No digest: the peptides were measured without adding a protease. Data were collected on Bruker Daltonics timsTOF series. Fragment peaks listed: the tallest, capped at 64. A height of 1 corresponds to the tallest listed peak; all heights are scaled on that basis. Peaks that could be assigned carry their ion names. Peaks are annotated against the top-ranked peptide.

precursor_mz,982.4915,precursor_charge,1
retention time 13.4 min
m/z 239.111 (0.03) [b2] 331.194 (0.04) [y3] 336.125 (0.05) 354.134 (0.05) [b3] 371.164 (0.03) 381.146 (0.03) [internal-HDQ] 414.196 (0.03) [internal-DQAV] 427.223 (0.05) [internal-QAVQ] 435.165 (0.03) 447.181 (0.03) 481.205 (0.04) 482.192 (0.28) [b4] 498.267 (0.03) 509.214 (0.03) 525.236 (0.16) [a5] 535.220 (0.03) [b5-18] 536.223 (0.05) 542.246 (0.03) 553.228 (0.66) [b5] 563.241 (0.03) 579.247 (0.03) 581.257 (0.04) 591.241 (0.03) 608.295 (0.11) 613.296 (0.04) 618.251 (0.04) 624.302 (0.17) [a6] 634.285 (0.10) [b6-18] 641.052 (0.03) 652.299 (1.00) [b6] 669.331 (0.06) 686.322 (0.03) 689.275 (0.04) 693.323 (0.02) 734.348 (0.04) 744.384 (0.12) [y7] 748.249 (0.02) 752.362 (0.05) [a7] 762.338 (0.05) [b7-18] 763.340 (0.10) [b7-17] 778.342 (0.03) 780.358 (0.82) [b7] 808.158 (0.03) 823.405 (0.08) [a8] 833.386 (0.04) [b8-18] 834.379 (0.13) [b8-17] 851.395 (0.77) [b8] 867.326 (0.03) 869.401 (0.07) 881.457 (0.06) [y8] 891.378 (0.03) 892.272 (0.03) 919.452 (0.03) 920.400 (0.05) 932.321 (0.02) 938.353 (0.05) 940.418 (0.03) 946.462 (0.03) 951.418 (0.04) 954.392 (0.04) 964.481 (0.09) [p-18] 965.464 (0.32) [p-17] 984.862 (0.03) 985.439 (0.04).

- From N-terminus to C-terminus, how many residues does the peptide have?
  9 residues long.

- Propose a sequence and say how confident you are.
  1) THDQAVQAL (confidence 99%)

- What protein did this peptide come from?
  Beta-2-syntrophin (SNTB2, Q13425), residues 175 to 183.

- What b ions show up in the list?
  b2, b3, b4, b5, b6, b7 and b8.

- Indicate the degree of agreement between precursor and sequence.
  m/z (calc) = 982.4952; error = -3.8 ppm.